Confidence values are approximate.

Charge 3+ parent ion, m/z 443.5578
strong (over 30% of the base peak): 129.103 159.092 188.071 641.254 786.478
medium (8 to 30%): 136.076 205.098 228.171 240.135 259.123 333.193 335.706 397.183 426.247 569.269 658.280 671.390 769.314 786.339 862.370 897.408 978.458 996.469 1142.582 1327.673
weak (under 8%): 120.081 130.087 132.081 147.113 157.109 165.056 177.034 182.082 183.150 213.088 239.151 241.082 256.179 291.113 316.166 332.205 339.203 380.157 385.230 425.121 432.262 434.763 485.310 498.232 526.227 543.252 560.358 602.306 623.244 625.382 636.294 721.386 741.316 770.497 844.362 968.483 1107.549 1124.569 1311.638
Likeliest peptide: (-17.03)-QEREDQKVKW
Match confidence: secure, 99%
Alternatives: nothing close
Elemental formula: C58H89N17O19; Monoisotopic mass: 1327.6521 Da; Precursor error: -0.4 ppm; Share of listed intensity explained: 44%; Bonds covered: 8 of 9; From protein: Survival of motor neuron-related-splicing factor 30 (SMNDC1, O75940); Residues: 169-178; Taxon: Homo sapiens; Order not shown by the fragments: Q1-E2
Explained peaks: y1 = 205.098, y2 = 333.193, y3 = 432.262, y4 = 560.358, b2 = 241.082, b3 = 397.183, b4 = 526.227, b5 = 641.254, b6 = 769.314, b7 = 897.408, b8 = 996.469, b9 = 1124.569, y2-NH3 = 316.166, y5-NH3 = 671.390, b3-NH3 = 380.157, b5-H2O = 623.244, b8-H2O = 978.458, b9-NH3 = 1107.549, a2 = 213.088, a4 = 498.232, a6 = 741.316, a8 = 968.483, internal KV = 228.171, imm W = 159.092

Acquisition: Species of origin: Homo sapiens. Conditions of this sample: material: lung tumor tissue; clinical group: non-small cell lung carcinoma; extract: MHC class I immunoprecipitation (W6/32), eluted peptides. The spectra come from peptides that were not subjected to protease digestion. Mass spectrometer used: orbitrap.